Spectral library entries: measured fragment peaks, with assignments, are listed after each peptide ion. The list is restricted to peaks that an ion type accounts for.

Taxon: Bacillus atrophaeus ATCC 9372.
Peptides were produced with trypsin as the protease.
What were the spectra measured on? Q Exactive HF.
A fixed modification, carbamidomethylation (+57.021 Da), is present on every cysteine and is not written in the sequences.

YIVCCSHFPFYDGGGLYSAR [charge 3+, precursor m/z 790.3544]
1. Mz 175.119 Int 100 y1
2. Mz 217.132 Int 70 internal-FP-CO
3. Mz 245.128 Int 50 internal-FP
4. Mz 249.159 Int 999 a2
5. Mz 260.107 Int 53 internal-VC
6. Mz 277.154 Int 467 b2
7. Mz 333.185 Int 49 y3
8. Mz 372.165 Int 69 internal-SHF
9. Mz 496.251 Int 146 y4
10. Mz 532.196 Int 51 internal-CSHF
11. Mz 545.156 Int 72 internal-CCSH
12. Mz 609.330 Int 50 y5
13. Mz 666.348 Int 105 y6
14. Mz 723.381 Int 120 y7
15. Mz 780.398 Int 560 y8
16. Mz 895.425 Int 391 y9
17. Mz 997.415 Int 106 y17++
18. Mz 1046.953 Int 235 y18++
19. Mz 1058.489 Int 247 y10
20. Mz 1067.438 Int 107 b8
21. Mz 1205.545 Int 79 y11
22. Mz 1284.596 Int 50 y12-H2O
23. Mz 1302.608 Int 808 y12
24. Mz 1449.681 Int 187 y13
Est. probability: 99%

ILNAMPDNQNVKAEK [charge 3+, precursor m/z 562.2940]
1. Mz 129.102 Int 714 y1-H2O
2. Mz 130.086 Int 207 y1-NH3
3. Mz 147.112 Int 288 y1
4. Mz 158.092 Int 205 internal-NA-CO
5. Mz 186.087 Int 365 internal-NA
6. Mz 199.180 Int 717 a2
7. Mz 213.086 Int 95 internal-PD
8. Mz 227.175 Int 235 b2
9. Mz 228.133 Int 132 internal-LN
10. Mz 299.172 Int 248 internal-LNA
11. Mz 317.127 Int 269 internal-NAM
12. Mz 341.217 Int 148 b3
13. Mz 347.192 Int 111 y3
14. Mz 413.252 Int 64 internal-NVKA
15. Mz 465.754 Int 79 y8++
16. Mz 475.281 Int 130 y4
17. Mz 571.794 Int 999 y10++
18. Mz 628.797 Int 85 y11-NH3++
19. Mz 637.311 Int 162 y11++
20. Mz 668.303 Int 133 internal-PDNQNV
21. Mz 688.399 Int 78 y6
22. Mz 930.500 Int 111 y8
23. Mz 1045.523 Int 95 y9
24. Mz 1125.547 Int 93 y10-NH3
25. Mz 1142.578 Int 873 y10
Est. probability: 99%

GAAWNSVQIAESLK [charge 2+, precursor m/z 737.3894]
1. Mz 129.066 Int 133 b2
2. Mz 129.102 Int 114 y1-H2O
3. Mz 130.087 Int 52 y1-NH3
4. Mz 147.113 Int 159 y1
5. Mz 159.091 Int 999 Imm-W
6. Mz 200.103 Int 165 b3
7. Mz 230.129 Int 118 internal-AW-CO
8. Mz 258.123 Int 162 internal-AW
9. Mz 260.198 Int 66 y2
10. Mz 347.228 Int 198 y3
11. Mz 358.186 Int 186 a4
12. Mz 372.168 Int 36 internal-AWN
13. Mz 386.181 Int 93 b4
14. Mz 458.259 Int 43 y4-H2O
15. Mz 476.272 Int 109 y4
16. Mz 500.221 Int 36 b5
17. Mz 547.308 Int 303 y5
18. Mz 629.332 Int 77 y11-NH3++
19. Mz 660.392 Int 187 y6
20. Mz 770.441 Int 47 y7-H2O
21. Mz 771.427 Int 146 y7-NH3
22. Mz 788.450 Int 381 y7
23. Mz 887.520 Int 305 y8
24. Mz 974.551 Int 560 y9
25. Mz 1070.585 Int 63 y10-H2O
26. Mz 1071.577 Int 162 y10-NH3
27. Mz 1088.592 Int 794 y10
Est. probability: 99%

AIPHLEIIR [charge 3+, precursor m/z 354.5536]
1. Mz 84.044 Int 21 Imm-E-H2O
2. Mz 86.097 Int 960 Imm-L/I
3. Mz 110.071 Int 224 Imm-H
4. Mz 157.133 Int 999 a2
5. Mz 158.092 Int 29 y1-NH3
6. Mz 175.119 Int 126 y1
7. Mz 185.129 Int 135 b2
8. Mz 207.123 Int 119 internal-PH-CO
9. Mz 223.154 Int 74 internal-HL-CO
10. Mz 235.119 Int 569 internal-PH
11. Mz 243.133 Int 46 internal-LE
12. Mz 251.149 Int 91 internal-HL
13. Mz 271.176 Int 31 y2-NH3
14. Mz 288.202 Int 39 y2
15. Mz 348.203 Int 33 internal-IPH
16. Mz 356.217 Int 23 internal-LEI
17. Mz 390.739 Int 629 y6++
18. Mz 401.285 Int 107 y3
19. Mz 430.261 Int 30 y7-H2O++
20. Mz 439.266 Int 225 y7++
21. Mz 512.324 Int 21 y4-H2O
22. Mz 530.329 Int 295 y4
23. Mz 643.412 Int 735 y5
24. Mz 780.471 Int 132 y6
Est. probability: 99%

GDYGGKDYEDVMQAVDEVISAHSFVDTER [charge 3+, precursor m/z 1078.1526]
1. Mz 245.075 Int 98 internal-ED
2. Mz 260.106 Int 134 internal-MQ
3. Mz 344.144 Int 176 internal-EDV
4. Mz 405.209 Int 448 y3
5. Mz 406.207 Int 128 internal-YGGK
6. Mz 495.734 Int 176 y8++
7. Mz 520.235 Int 142 y4
8. Mz 574.767 Int 136 y10++
9. Mz 578.253 Int 112 b6
10. Mz 600.241 Int 83 b11++
11. Mz 619.306 Int 109 y5
12. Mz 631.310 Int 205 y11++
13. Mz 675.271 Int 112 b7-H2O
14. Mz 693.285 Int 149 b7
15. Mz 729.794 Int 89 b13++
16. Mz 745.360 Int 141 y13++
17. Mz 765.310 Int 251 b14++
18. Mz 766.380 Int 223 y6
19. Mz 802.881 Int 153 y14++
20. Mz 853.406 Int 586 y7
21. Mz 856.348 Int 109 b8
22. Mz 985.385 Int 111 b9
23. Mz 990.463 Int 700 y8
24. Mz 1061.504 Int 475 y9
25. Mz 1072.481 Int 267 precursor-NH3+++
26. Mz 1124.511 Int 199 y20++
27. Mz 1148.528 Int 999 y10
28. Mz 1189.041 Int 136 y21++
29. Mz 1199.475 Int 401 b11
30. Mz 1261.618 Int 738 y11
31. Mz 1270.578 Int 138 y22++
32. Mz 1328.088 Int 98 y23++
33. Mz 1330.516 Int 245 b12
34. Mz 1360.690 Int 253 y12
35. Mz 1529.605 Int 104 b14
36. Mz 1604.753 Int 363 y14
37. Mz 1703.790 Int 173 y15
Est. probability: 99%